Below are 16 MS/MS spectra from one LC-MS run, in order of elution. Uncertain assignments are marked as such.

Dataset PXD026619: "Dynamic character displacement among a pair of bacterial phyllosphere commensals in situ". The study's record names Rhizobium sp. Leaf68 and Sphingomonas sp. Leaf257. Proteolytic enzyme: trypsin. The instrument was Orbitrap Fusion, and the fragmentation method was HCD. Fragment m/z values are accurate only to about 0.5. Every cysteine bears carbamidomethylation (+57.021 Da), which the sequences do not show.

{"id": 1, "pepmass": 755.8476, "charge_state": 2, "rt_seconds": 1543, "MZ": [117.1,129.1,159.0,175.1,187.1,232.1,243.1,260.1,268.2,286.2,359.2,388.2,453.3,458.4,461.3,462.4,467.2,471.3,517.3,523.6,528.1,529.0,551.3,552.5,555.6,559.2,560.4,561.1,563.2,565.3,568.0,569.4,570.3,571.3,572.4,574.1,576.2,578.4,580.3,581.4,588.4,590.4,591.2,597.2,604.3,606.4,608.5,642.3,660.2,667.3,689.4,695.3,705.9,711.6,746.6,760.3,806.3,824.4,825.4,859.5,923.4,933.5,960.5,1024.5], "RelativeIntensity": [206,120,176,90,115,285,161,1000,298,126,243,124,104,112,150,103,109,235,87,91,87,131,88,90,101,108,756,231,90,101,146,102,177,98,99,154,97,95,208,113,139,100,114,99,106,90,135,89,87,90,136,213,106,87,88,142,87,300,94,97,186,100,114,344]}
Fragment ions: 129.1 y1-H2O, 232.1 a2, 260.1 b2, 359.2 b3, 560.4 a5, 570.3 b5-H2O, 580.3 y5, 588.4 b5, 695.3 y6, 824.4 y7, 825.4 y7 13C, 923.4 y8, 1024.5 y9
Putative peptide: VCVQTVEN[+0.9840]GQM[+15.9949]TK
How sure: 98%

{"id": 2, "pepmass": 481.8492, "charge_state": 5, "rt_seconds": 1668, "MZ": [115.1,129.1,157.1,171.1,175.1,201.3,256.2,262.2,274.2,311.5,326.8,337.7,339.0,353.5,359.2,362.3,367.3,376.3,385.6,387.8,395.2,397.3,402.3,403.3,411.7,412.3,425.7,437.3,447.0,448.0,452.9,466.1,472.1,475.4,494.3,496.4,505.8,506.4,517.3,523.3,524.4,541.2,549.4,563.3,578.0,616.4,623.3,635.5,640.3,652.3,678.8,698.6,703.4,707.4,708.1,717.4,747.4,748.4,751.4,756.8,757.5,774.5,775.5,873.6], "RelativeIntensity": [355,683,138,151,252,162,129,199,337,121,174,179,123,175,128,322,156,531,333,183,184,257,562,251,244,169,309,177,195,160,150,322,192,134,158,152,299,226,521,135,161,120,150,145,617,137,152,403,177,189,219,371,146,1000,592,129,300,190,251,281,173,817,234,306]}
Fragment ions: nothing assigned
Putative peptide: no peptide assigned

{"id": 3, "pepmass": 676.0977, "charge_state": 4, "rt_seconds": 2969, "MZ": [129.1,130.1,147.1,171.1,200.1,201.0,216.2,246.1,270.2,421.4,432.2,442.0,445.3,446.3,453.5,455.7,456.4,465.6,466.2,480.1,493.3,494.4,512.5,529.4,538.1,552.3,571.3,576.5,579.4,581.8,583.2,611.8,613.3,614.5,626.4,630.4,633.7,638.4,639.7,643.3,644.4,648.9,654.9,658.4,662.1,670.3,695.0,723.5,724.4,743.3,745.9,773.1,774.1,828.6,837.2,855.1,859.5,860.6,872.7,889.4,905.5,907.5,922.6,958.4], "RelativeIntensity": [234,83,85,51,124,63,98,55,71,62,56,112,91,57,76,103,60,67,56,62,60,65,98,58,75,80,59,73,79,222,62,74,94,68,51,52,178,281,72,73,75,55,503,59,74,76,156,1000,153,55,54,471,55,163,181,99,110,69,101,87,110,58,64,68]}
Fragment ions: 129.1 y1-H2O, 147.1 y1, 216.2 b2, 432.2 y4, 445.3 y8^2, 581.8 y11^2, 626.4 b7-NH3, 638.4 y12^2, 643.3 b7, 695.0 y13^2, 723.5 y14^2, 773.1 y15^2, 837.2 y16^2, 859.5 b9, 860.6 b9 13C, 872.7 y17^2, 889.4 y8, 958.4 b10
Putative peptide: SKPVSGSSEVAQVGIISAN[+0.9840]GDREVGEK
How sure: 95%

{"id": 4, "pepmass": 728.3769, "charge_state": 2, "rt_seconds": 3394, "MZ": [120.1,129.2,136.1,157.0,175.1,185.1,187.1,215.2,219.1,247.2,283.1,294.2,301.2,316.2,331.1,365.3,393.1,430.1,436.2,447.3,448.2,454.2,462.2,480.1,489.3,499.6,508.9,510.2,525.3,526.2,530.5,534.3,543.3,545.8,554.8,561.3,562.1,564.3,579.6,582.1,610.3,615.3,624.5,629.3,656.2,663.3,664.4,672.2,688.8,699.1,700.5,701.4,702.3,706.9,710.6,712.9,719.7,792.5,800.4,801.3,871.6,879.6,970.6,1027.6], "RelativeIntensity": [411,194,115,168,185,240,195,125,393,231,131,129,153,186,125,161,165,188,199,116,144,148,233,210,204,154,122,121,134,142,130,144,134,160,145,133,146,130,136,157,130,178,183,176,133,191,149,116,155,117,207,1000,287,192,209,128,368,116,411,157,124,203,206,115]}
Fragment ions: 185.1 b2, 489.3 y4, 525.3 b6-H2O, 526.2 b6-NH3, 543.3 b6, 656.2 b7, 701.4 y6, 702.3 y6 13C, 719.7 p-H2O^2, 800.4 y7, 801.3 y7 13C, 970.6 y9, 1027.6 y10
Putative peptide: LAEN[+0.9840]GGIVPDSLRN
How sure: 95%

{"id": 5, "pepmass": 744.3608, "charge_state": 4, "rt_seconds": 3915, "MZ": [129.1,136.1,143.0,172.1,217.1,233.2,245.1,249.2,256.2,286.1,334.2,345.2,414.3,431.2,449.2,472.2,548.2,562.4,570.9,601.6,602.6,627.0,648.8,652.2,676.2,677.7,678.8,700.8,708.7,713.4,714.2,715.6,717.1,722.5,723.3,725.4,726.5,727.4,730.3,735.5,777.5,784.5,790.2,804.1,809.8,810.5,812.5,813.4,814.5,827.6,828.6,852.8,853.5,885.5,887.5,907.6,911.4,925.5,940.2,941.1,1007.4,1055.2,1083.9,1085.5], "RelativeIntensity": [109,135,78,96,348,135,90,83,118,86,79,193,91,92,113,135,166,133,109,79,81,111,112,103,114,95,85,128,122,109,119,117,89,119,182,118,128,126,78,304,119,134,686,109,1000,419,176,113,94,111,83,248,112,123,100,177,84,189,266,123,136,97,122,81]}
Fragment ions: 136.1 immonium Y, 143.0 b2, 256.2 b3, 713.4 y6, 790.2 y20^3, 885.5 y8, 1085.5 y10
Putative peptide: AAIYGMPYDQWKAEHQAEATPEQLAR
How sure: 65%
Not ruled out: MLDGMPYGDDPKEGIVDGQTFRHPGLK as its M+1 isotope, 5%
Another sequence also explains some of the peaks.

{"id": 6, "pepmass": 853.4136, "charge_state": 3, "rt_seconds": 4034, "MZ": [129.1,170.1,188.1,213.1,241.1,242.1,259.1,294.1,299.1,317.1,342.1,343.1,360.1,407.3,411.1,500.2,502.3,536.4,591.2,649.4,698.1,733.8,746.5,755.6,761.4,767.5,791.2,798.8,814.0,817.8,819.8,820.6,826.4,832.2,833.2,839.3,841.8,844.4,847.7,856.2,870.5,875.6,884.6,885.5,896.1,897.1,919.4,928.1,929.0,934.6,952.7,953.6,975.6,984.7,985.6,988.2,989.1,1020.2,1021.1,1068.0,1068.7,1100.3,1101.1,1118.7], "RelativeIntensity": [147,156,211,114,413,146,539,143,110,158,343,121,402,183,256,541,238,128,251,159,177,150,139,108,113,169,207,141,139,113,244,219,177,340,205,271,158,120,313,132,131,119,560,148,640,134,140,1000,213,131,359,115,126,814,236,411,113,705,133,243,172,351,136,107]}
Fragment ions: 129.1 y1-H2O, 170.1 b2-H2O, 188.1 b2, 241.1 b3-H2O, 259.1 b3, 294.1 y2, 342.1 b4-H2O, 360.1 b4, 407.3 y3, 502.3 b5-H2O, 591.2 b6, 649.4 y5, 698.1 y12^2, 755.6 y13^2, 791.2 b8 or y22^3, 847.7 p-H2O^3, 856.2 y15^2, 870.5 b17^2, 875.6 y16-H2O^2, 884.6 y16^2, 928.1 y17^2, 934.6 y8, 975.6 y18-H2O^2, 984.7 y18^2, 1020.2 y19^2, 1100.3 y20^2
Putative peptide: [+43.0058]-GSATCALSGSNDKFGKDAVLELM[+15.9949]K
How sure: 90%

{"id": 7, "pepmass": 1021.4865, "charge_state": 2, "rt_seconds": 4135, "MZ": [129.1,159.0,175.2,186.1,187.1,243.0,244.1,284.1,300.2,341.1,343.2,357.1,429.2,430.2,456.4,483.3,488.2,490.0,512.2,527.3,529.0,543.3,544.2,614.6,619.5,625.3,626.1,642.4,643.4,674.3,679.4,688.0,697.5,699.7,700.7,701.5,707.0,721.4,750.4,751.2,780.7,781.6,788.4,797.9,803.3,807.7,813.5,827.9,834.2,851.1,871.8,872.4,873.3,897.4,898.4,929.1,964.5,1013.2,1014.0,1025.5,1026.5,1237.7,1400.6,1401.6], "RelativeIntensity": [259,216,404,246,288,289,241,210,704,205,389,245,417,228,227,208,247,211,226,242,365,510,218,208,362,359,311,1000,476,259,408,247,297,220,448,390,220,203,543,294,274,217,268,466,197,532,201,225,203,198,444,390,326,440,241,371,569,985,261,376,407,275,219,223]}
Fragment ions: 159.0 a2, 175.2 y1, 187.1 b2, 300.2 b3, 429.2 b4, 543.3 b5, 544.2 b5 13C, 619.5 y10^2, 625.3 b6-NH3, 642.4 b6, 643.4 b6 13C, 679.4 y5, 750.4 y6, 751.2 y6 13C, 788.4 b7-NH3, 807.7 y13^2, 872.4 y14^2, 897.4 y7, 898.4 y7 13C, 1025.5 y8, 1237.7 y10, 1400.6 y11, 1401.6 y11 13C
Putative peptide: N[+0.9840]AIENVYPDKFANFNER
How sure: 90%

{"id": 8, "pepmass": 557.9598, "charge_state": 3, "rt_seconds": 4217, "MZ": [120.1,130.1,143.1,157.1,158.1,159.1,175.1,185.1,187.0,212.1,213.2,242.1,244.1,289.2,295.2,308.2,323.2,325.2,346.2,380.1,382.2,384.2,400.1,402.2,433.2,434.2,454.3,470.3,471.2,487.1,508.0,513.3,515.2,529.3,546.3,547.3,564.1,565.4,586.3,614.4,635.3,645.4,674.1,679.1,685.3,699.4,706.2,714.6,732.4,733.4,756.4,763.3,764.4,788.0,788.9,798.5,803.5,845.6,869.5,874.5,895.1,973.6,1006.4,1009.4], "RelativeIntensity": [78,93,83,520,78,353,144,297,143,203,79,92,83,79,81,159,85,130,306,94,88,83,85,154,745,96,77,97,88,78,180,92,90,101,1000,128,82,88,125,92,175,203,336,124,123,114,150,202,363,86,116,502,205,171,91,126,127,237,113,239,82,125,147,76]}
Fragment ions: 157.1 y1-H2O or a2, 175.1 y1, 185.1 b2, 289.2 y2, 323.2 y6^2, 346.2 y3, 402.2 y8^2, 433.2 y4, 434.2 y4 13C, 454.3 b5-NH3, 487.1 y10^2, 529.3 y5-NH3, 546.3 y5, 547.3 y5 13C, 564.1 b12^2, 586.3 b6, 645.4 y6, 699.4 b7, 732.4 y7, 733.4 y7 13C, 798.5 b8, 803.5 y8, 869.5 b9, 874.5 y9, 973.6 y10, 1009.4 b11-H2O
Putative peptide: AIN[+0.9840]GNDIVAASVLSGNR
How sure: 85%
Not ruled out: AINGN[+0.9840]DIVAASVLSGNR, 15%
Too few site-determining ions to place the modification firmly.

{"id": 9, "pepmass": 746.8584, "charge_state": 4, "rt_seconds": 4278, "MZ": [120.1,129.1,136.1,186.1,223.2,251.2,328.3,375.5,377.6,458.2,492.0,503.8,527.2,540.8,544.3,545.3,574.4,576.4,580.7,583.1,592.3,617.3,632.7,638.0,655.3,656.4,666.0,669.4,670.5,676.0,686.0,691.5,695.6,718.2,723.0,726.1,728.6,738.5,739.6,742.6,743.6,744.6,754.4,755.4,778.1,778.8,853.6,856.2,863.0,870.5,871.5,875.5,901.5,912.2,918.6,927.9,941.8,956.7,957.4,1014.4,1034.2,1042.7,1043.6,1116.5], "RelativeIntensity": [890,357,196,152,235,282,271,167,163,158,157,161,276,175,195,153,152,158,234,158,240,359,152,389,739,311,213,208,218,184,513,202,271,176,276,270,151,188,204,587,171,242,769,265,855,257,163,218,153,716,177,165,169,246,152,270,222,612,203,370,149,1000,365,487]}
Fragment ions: 120.1 immonium F, 223.2 a2, 251.2 b2, 328.3 b5^2, 527.2 b4, 617.3 y10^2, 638.0 y17^3, 655.3 b5, 656.4 b5 13C, 686.0 y11^2, 695.6 y19^3, 744.6 y20^3, 754.4 b6, 755.4 b6 13C, 778.1 y13^2, 870.5 y15^2, 901.5 b7, 927.9 y16^2, 956.7 y17^2, 1014.4 y18^2, 1042.7 y19^2, 1116.5 y20^2
Putative peptide: HIEFQVFGDGN[+0.9840]GQAIHLGERDCSLQR
How sure: 85%

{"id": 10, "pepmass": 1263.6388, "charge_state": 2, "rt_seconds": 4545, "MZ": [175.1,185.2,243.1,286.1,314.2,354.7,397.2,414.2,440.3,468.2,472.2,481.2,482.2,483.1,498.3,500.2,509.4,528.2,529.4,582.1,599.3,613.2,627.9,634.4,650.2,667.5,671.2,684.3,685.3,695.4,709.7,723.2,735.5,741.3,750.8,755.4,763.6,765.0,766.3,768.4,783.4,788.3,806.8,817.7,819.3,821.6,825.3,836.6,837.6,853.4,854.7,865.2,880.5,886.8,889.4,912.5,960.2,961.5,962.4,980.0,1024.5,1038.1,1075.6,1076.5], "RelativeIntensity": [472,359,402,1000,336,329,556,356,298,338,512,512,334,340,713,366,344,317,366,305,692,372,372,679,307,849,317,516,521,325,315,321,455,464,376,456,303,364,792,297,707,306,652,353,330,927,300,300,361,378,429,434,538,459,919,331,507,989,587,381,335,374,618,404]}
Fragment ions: 175.1 y1, 185.2 b2, 498.3 b5, 634.4 y6, 684.3 b6, 735.5 y7, 783.4 b7, 961.5 y9, 962.4 y9 13C, 1075.6 y10, 1076.5 y10 13C
Putative peptide: AIANQWVIEQPSINPETGEATTR as its M+1 isotope
How sure: 90%

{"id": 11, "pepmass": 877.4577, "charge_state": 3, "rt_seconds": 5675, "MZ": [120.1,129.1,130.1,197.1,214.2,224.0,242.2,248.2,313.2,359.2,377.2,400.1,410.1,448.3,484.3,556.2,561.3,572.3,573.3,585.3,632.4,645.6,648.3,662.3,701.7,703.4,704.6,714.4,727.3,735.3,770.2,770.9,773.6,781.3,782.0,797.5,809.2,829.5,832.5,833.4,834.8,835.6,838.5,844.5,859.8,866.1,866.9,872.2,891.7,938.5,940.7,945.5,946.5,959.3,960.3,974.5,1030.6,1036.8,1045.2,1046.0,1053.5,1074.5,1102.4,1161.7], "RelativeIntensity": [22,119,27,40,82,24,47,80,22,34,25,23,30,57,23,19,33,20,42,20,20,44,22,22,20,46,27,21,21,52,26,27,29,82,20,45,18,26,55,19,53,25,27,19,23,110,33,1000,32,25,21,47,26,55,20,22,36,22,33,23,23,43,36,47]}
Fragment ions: 129.1 y1-H2O, 214.2 a2, 242.2 b2, 248.2 y2, 313.2 b3, 359.2 y3-H2O, 377.2 y3, 448.3 y4, 561.3 y5, 632.4 y6, 703.4 y7, 704.6 y7 13C, 714.4 b7, 781.3 y15^2, 832.5 y8, 833.4 y8 13C, 938.5 b9-NH3, 945.5 y9, 946.5 y9 13C, 959.3 y18^2, 1045.2 y20^2, 1053.5 b10-NH3, 1074.5 y10, 1161.7 y11
Putative peptide: QLADNGDK[+14.0157]VDASLKSEIEAAIAETK
How sure: 45%
Not ruled out: QLADNGD[+14.0157]KVDASLKSEIEAAIAETK, 20%; QLADNGDKVD[+14.0157]ASLKSEIEAAIAETK, 15%; QLAD[+14.0157]NGDKVDASLKSEIEAAIAETK, 10%
Too few site-determining ions to place the modification firmly.

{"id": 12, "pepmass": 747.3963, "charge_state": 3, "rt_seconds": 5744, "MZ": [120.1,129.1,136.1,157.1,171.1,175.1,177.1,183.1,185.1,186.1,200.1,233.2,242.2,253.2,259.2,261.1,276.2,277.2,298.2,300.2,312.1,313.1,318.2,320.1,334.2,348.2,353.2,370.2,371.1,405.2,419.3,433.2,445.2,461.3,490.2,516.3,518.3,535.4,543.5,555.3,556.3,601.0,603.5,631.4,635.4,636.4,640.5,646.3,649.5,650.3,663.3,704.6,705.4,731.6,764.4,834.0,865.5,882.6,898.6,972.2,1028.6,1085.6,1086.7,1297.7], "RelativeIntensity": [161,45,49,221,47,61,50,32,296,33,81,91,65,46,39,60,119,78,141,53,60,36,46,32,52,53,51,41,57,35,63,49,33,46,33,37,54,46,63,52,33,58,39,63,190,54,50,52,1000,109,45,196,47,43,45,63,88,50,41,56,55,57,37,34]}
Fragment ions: 120.1 immonium F, 136.1 immonium Y, 157.1 a2 or y1-H2O, 175.1 y1, 185.1 b2, 298.2 b3, 312.1 y2, 318.2 y5^2, 445.2 b4, 601.0 y10^2, 631.4 b6, 635.4 y5, 636.4 y5 13C, 649.5 y11^2, 704.6 y12-H2O^2, 764.4 y6, 834.0 y15^2, 865.5 y7, 898.6 y16^2, 972.2 y17^2, 1085.6 y9, 1086.7 y9 13C, 1297.7 y11
Putative peptide: ALIFEGLAQPN[+0.9840]GYTEPLLHR
How sure: 98%

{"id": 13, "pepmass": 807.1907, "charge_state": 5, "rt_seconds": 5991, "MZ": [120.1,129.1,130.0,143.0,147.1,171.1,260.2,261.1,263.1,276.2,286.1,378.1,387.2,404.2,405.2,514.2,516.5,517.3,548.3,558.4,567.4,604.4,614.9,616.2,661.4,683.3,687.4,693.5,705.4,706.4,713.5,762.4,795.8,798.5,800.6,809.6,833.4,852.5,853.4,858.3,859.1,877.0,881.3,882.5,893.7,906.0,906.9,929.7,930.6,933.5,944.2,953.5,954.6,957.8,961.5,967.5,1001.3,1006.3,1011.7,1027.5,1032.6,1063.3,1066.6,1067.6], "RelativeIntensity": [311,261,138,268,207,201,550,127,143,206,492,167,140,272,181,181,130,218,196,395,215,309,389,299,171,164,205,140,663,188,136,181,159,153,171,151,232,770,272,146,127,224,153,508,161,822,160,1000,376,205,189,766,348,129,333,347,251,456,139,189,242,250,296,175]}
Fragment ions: 120.1 immonium F, 129.1 y1-H2O, 147.1 y1, 260.2 y2, 567.4 b11^2, 683.3 b7, 687.4 y6, 693.5 y11^2, 800.6 y7, 833.4 y22^3, 858.3 y14^2, 882.5 y23^3, 893.7 y15^2, 906.0 y24^3, 929.7 y25^3, 957.8 y17^2, 967.5 y26^3, 1006.3 y18^2, 1011.7 b19^2, 1032.6 b10 or b29^3, 1066.6 y9, 1067.6 y9 13C
Putative peptide: [+43.0058]-AMGHGDAYDATLAAFDKENPGAATIDRYEHLAIQDIK
How sure: 55%

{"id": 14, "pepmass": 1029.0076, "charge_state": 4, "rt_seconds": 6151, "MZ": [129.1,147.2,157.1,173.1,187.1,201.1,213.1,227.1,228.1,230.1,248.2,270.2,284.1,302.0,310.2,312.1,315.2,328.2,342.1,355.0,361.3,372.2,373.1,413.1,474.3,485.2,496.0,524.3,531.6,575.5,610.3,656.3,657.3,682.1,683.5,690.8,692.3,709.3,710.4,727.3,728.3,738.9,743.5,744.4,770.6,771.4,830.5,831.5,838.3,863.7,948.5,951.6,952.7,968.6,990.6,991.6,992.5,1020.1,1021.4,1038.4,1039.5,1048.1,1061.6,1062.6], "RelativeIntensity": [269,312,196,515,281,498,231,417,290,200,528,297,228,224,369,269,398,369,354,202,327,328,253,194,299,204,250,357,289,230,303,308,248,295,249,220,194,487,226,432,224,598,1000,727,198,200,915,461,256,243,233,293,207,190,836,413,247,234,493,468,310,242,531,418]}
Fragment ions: 129.1 y1-H2O, 147.2 y1, 173.1 a2, 201.1 b2, 230.1 y2-H2O, 248.2 y2, 315.2 b3, 361.3 y3, 474.3 y4, 496.0 y9^2, 524.3 b5-NH3, 531.6 y10^2, 575.5 y5, 656.3 b6, 709.3 b7-H2O, 710.4 b7-H2O 13C, 727.3 b7, 728.3 b7 13C, 743.5 y7, 830.5 y8, 831.5 y8 13C, 990.6 y9, 991.6 y9 13C, 1021.4 b10-NH3, 1038.4 b10, 1039.5 b10 13C, 1061.6 y10, 1062.6 y10 13C
Putative peptide: TVNPEDAPDVPEVITIDFERGDGVALN[+0.9840]GEACSPATLLTK as its M+1 isotope
How sure: 85%

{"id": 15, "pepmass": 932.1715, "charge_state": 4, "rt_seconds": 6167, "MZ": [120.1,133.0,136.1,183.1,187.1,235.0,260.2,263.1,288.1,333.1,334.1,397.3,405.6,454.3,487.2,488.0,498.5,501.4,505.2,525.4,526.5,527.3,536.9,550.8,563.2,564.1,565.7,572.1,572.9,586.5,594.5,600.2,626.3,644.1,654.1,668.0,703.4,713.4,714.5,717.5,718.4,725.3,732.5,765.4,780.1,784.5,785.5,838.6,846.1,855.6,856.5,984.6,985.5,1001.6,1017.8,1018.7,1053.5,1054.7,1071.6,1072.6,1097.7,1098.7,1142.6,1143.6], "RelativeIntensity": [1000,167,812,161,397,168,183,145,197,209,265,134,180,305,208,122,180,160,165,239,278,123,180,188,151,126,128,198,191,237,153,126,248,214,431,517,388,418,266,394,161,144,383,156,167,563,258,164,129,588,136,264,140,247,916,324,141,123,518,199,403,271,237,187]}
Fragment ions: nothing assigned
Putative peptide: unknown

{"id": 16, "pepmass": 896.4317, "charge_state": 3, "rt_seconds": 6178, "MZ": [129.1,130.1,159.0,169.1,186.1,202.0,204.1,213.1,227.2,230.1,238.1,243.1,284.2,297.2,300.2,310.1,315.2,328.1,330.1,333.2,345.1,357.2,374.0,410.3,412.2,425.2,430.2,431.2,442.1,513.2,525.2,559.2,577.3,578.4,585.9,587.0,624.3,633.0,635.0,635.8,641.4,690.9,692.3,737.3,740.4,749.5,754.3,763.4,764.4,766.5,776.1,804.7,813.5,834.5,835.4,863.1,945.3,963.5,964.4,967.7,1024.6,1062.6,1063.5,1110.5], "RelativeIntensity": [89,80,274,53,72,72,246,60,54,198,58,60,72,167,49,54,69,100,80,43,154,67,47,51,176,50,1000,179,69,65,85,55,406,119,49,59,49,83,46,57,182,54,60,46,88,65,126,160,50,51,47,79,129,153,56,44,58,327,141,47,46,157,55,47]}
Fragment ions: 129.1 y1-H2O, 159.0 immonium W, 186.1 y2-H2O, 202.0 a2, 204.1 y2, 213.1 b2-NH3, 230.1 b2, 315.2 y3-H2O, 328.1 b3-NH3, 333.2 y3, 345.1 b3, 412.2 y4-H2O, 425.2 b4-NH3, 430.2 y4, 431.2 y4 13C, 442.1 b4, 513.2 b5, 577.3 y5, 578.4 y5 13C, 624.3 b6-NH3, 692.3 b12^2, 737.3 b7-NH3, 740.4 b13-H2O^2, 754.3 b7, 763.4 y6, 764.4 y6 13C, 813.5 b14^2, 834.5 y7, 835.4 y7 13C, 863.1 b15^2, 963.5 y8, 964.4 y8 13C, 967.7 y16^2, 1062.6 y9, 1063.5 y9 13C, 1110.5 b10
Putative peptide: DNDPAQIDKLWSNQVEAWFPQ[+0.9840]GK
How sure: 99%